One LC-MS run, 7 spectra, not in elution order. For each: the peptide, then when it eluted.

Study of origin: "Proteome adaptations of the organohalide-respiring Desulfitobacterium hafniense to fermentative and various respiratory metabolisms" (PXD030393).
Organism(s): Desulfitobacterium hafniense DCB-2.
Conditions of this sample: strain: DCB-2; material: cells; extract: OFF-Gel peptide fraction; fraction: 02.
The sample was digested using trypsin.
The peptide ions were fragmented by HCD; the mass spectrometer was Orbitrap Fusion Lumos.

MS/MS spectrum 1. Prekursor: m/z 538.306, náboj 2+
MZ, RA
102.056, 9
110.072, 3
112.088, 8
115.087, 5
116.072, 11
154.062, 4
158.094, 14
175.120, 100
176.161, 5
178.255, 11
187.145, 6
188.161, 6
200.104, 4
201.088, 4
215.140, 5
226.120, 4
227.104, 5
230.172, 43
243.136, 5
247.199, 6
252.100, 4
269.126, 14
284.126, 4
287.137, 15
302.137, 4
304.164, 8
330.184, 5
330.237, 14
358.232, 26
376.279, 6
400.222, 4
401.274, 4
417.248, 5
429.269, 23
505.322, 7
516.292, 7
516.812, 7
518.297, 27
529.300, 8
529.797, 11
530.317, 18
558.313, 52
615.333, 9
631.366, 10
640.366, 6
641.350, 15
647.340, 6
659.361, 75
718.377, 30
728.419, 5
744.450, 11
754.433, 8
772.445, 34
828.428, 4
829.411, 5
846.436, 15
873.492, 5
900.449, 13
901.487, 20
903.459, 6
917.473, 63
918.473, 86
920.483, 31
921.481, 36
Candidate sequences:
1. (tmt)-QAETLER (very high, 99%)
Assigned peaks: 175.120: y1; 304.164: y2; 417.248: y3; 518.297: y4; 647.340: y5; 718.377: y6; 358.232: b1; 429.269: b2; 558.313: b3; 659.361: b4; 772.445: b5; 901.487: b6; 158.094: y1-NH3; 287.137: y2-NH3; 400.222: y3-NH3; 641.350: b4-H2O; 754.433: b5-H2O; 330.237: a1; 401.274: a2; 530.317: a3; 631.366: a4; 744.450: a5; 873.492: a6; 529.300: p-H2O++; 187.145: int TL-CO; 201.088: int AE; 215.140: int TL; 243.136: int LE; 284.126: int AET-H2O; 302.137: int AET; 102.056: imm. E; 112.088: imm. R-NH3; 230.172: whole tag
tR = 49.0 min

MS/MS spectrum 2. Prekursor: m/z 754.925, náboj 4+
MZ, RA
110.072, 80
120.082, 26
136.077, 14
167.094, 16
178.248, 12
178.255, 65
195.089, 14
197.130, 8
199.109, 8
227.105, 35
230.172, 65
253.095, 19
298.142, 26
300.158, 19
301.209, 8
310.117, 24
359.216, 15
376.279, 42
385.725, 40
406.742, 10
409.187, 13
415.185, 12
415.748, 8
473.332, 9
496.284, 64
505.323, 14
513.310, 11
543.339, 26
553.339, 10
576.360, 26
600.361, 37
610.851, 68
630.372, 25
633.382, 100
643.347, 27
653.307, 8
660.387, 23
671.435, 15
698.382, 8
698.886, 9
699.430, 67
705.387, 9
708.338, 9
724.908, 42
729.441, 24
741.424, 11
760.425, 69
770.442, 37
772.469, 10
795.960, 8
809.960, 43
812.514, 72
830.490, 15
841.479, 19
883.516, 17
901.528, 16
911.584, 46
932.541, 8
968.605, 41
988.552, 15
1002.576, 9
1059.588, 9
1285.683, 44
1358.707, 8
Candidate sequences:
1. (tmt)-ELAGVLVGHDVEAVIPEAFAHGAEK(tmt) (very high, 99%)
Assigned peaks: 376.279: y1; 505.323: y2; 576.360: y3; 633.382: y4; 770.442: y5; 385.725: y5++; 841.479: y6; 988.552: y7; 1059.588: y8; 1285.683: y10; 643.347: y10++; 359.216: b1; 543.339: b3; 600.361: b4; 699.430: b5; 812.514: b6; 911.584: b7; 968.605: b8; 553.339: b9++; 610.851: b10++; 660.387: b11++; 724.908: b12++; 760.425: b13++; 809.960: b14++; 671.435: a5; 167.094: int GH-CO; 195.089: int GH; 199.109: int PE-CO; 227.105: int PE; 253.095: int HD; 298.142: int PEA; 300.158: int VEA; 310.117: int GHD; 409.187: int VGHD; 415.185: int DVEA; 653.307: int PEAFAH; 110.072: imm. H; 120.082: imm. F; 230.172: whole tag
tR = 109.5 min

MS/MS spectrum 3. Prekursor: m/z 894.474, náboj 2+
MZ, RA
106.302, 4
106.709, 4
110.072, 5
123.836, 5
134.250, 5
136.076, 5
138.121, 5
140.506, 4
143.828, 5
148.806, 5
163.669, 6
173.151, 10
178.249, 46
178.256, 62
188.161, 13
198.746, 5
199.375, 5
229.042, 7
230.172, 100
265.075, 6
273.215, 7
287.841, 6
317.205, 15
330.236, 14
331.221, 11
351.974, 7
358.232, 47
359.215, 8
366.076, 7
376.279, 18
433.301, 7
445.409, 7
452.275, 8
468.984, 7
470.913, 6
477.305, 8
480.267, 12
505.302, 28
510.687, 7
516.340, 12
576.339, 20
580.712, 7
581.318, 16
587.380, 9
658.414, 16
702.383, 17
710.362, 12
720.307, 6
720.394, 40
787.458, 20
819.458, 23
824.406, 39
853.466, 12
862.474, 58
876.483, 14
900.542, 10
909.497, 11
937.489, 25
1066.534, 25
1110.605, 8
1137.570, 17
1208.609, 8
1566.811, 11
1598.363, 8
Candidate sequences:
1. (tmt)-SYTENIEAAGM(ox)K(tmt) (very high, 98%)
Assigned peaks: 376.279: y1; 317.205: b1; 480.267: b2; 581.318: b3; 710.362: b4; 824.406: b5; 937.489: b6; 1066.534: b7; 1137.570: b8; 1208.609: b9; 505.302: y2-H2O; 516.340: y3-CH4SO; 587.380: y4-CH4SO; 658.414: y5-CH4SO; 787.458: y6-CH4SO; 900.542: y7-CH4SO; 452.275: a2; 909.497: a6; 862.474: p-CH4SO++; 136.076: imm. Y; 230.172: whole tag
tR = 71.4 min

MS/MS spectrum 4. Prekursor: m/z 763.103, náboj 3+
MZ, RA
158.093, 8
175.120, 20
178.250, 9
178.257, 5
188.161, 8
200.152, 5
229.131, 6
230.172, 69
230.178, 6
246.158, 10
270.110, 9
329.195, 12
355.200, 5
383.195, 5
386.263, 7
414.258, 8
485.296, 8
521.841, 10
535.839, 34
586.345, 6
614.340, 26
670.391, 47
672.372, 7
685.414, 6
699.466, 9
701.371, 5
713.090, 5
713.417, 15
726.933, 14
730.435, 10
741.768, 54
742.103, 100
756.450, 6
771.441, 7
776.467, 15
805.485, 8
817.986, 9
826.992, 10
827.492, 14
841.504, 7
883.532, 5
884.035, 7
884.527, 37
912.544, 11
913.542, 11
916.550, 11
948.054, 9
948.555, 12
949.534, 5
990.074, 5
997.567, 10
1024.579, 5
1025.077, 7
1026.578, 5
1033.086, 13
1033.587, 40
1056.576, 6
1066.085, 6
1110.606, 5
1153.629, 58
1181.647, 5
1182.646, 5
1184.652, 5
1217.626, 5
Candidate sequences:
1. (tmt)-PSAEVK(tmt)PGDIVTLEM(ox)AR (very high, 99%)
Assigned peaks: 175.120: y1; 246.158: y2; 1217.626: y11; 414.258: b2; 485.296: b3; 614.340: b4; 535.839: b6++; 670.391: b9++; 726.933: b10++; 776.467: b11++; 826.992: b12++; 883.532: b13++; 948.054: b14++; 158.093: y1-NH3; 229.131: y2-NH3; 329.195: y3-CH4SO; 672.372: y6-CH4SO; 771.441: y7-CH4SO; 884.527: y8-CH4SO; 1056.576: y10-CH4SO; 1153.629: y11-CH4SO; 817.986: b12-H2O++; 386.263: a2; 586.345: a4; 741.768: p-CH4SO+++; 270.110: int PGD; 383.195: int PGDI; 230.172: whole tag; 742.103: p-CH4SO+++ isotope; 827.492: b12++ isotope; 884.035: b13++ isotope; 948.555: b14++ isotope
tR = 85.1 min

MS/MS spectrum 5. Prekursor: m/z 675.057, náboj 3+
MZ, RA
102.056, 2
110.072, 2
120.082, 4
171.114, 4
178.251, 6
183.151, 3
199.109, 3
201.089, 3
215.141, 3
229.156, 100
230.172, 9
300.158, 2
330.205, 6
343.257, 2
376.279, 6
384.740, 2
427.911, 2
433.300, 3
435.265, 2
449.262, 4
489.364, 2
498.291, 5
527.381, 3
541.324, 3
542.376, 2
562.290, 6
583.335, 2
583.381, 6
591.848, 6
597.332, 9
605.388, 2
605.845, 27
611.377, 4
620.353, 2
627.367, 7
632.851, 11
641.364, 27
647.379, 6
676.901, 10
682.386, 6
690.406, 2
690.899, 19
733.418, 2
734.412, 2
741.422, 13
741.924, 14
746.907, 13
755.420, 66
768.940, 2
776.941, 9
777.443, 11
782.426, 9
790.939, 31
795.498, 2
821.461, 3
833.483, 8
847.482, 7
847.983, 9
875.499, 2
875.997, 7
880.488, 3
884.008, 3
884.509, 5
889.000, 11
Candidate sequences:
1. (tmt)-RRPEELAEAVEALTPL (very high, 99%)
Assigned peaks: 229.156: y2; 330.205: y3; 542.376: b2; 384.740: b4++; 449.262: b5++; 541.324: b7++; 605.845: b8++; 641.364: b9++; 690.899: b10++; 755.420: b11++; 790.939: b12++; 847.482: b13++; 880.488: b5-NH3; 597.332: b8-NH3++; 632.851: b9-NH3++; 682.386: b10-NH3++; 746.907: b11-NH3++; 782.426: b12-NH3++; 889.000: b14-H2O++; 171.114: int AV; 199.109: int TP; 201.089: int AE; 215.141: int LT; 300.158: int EAV; 102.056: imm. E; 230.172: whole tag; 847.983: b13++ isotope
tR = 104.2 min

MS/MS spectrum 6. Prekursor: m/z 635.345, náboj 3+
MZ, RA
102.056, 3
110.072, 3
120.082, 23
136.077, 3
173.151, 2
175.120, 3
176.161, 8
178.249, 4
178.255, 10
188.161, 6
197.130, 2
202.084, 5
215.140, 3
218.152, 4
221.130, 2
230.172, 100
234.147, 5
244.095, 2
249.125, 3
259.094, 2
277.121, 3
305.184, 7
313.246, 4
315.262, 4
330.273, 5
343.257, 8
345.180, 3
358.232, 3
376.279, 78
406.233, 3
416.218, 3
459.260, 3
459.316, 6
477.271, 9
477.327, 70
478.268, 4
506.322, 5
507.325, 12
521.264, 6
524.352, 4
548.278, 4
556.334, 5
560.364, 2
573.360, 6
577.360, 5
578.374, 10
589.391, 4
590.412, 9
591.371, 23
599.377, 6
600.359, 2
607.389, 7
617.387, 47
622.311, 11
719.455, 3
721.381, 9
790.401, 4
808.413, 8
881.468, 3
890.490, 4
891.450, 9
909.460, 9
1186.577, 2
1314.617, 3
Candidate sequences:
1. (tmt)-QM(diox)TVSTFEEITK(tmt) (high, 90%)
Assigned peaks: 376.279: y1; 477.327: y2; 590.412: y3; 719.455: y4; 358.232: b1; 521.264: b2; 622.311: b3; 721.381: b4; 808.413: b5; 909.460: b6; 1314.617: b9; 459.316: y2-H2O; 790.401: b5-H2O; 891.450: b6-H2O; 881.468: a6; 102.056: imm. E; 120.082: imm. F; 230.172: whole tag
tR = 88.2 min

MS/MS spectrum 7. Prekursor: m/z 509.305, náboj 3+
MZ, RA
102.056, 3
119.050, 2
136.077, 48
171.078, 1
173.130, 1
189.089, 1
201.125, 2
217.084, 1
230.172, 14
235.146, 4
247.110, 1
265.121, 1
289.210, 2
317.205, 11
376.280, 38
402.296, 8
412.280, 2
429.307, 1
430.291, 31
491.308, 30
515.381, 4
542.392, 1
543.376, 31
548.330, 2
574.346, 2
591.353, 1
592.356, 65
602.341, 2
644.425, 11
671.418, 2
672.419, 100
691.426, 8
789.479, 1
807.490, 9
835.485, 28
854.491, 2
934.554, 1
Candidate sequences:
1. (tmt)-SIIEYVTDK(tmt) (very high, 99%)
Assigned peaks: 376.280: y1; 491.308: y2; 592.356: y3; 691.426: y4; 854.491: y5; 317.205: b1; 430.291: b2; 543.376: b3; 672.419: b4; 835.485: b5; 934.554: b6; 574.346: y3-H2O; 412.280: b2-H2O; 289.210: a1; 402.296: a2; 515.381: a3; 644.425: a4; 807.490: a5; 173.130: int VT-CO; 189.089: int TD-CO; 201.125: int VT; 217.084: int TD; 102.056: imm. E; 136.077: imm. Y; 230.172: whole tag
tR = 99.3 min